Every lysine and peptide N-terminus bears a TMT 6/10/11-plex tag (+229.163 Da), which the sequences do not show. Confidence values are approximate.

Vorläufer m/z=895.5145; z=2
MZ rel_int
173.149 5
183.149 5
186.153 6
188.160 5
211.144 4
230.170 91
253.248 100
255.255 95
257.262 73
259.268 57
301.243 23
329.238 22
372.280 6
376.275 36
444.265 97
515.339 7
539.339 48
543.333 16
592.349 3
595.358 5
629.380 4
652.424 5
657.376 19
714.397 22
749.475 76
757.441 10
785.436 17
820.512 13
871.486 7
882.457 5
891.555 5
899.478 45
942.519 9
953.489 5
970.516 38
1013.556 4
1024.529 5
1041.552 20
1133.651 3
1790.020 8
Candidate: VDVNGANAAPIYK
Conf.: 0.99
Share of listed intensity explained: 65%; Bonds covered: 12 of 12; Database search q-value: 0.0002; Protein: Glutathione peroxidase (KIW84_070882, A0A9D4ZU59); Measured neutral mass: 1789.014 Da; Order taken from the database: none
Ions assigned: {"internal PI-CO": 183.15, "internal PI": 211.14, "cleaved tag": 230.17, "a1": 301.24, "b1": 329.24, "y1": 376.28, "b2": 444.27, "a3": 515.34, "y2": 539.34, "b3": 543.33, "a4": 629.38, "y3": 652.42, "b4": 657.38, "b5": 714.40, "y4": 749.48, "a6": 757.44, "b6": 785.44, "y5": 820.51, "a7": 871.49, "b7-NH3": 882.46, "y6": 891.56, "b7": 899.48, "a8": 942.52, "b8-NH3": 953.49, "b8": 970.52, "a9": 1013.56, "b9-NH3": 1024.53, "b9": 1041.55, "y9": 1133.65, "p": 1790.02}

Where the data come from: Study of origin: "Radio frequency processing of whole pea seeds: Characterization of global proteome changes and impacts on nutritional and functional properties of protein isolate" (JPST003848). Species sampled: Lathyrus oleraceus subsp. oleraceus. Sample details: material: seed protein isolate. Digest: trypsin. Run on Q Exactive.